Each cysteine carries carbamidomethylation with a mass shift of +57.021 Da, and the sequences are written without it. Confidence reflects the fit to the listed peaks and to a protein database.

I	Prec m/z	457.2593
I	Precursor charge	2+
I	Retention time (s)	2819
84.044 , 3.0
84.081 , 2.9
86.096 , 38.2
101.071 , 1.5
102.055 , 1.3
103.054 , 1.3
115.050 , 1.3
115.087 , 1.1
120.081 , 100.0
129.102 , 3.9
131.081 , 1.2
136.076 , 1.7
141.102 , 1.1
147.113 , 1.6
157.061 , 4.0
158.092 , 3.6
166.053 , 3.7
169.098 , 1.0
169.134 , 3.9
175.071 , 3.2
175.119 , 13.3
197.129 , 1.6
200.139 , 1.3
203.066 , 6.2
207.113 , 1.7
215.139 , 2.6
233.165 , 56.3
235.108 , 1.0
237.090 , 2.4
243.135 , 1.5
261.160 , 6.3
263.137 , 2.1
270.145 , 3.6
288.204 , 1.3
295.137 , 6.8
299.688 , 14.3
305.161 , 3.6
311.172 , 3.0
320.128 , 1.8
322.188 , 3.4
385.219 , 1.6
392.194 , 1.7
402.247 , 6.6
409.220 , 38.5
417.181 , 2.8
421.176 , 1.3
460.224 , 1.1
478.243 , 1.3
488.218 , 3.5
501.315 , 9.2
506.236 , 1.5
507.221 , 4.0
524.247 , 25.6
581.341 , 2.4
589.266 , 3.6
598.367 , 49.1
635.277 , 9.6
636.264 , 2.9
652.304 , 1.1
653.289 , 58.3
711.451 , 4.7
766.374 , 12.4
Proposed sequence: SDLPVNLR
ID confidence: 0.99
Error: +1.3 ppm; Backbone bonds with an ion: 6 of 7; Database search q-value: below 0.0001; Protein match: Coenzyme Q-binding protein COQ10 START domain-containing protein (KIW84_071213, A0A9D4VIV4); Location: 222-229; Species: Pisum sativum; Observed mass: 912.504 Da; Order not shown by the fragments: S1-D2
Fragment matches:
598.37 y5
86.10 immonium L/I
299.69 y5(2+)
175.12 y1
501.32 y4
402.25 y3
203.07 b2
711.45 y6
158.09 y1-17
175.07 a2
311.17 internal PVN
581.34 y5-17
385.22 y3-17
288.20 y2

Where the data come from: Sample from Lathyrus oleraceus. Digestion enzyme: trypsin. Source instrument: Orbitrap Eclipse.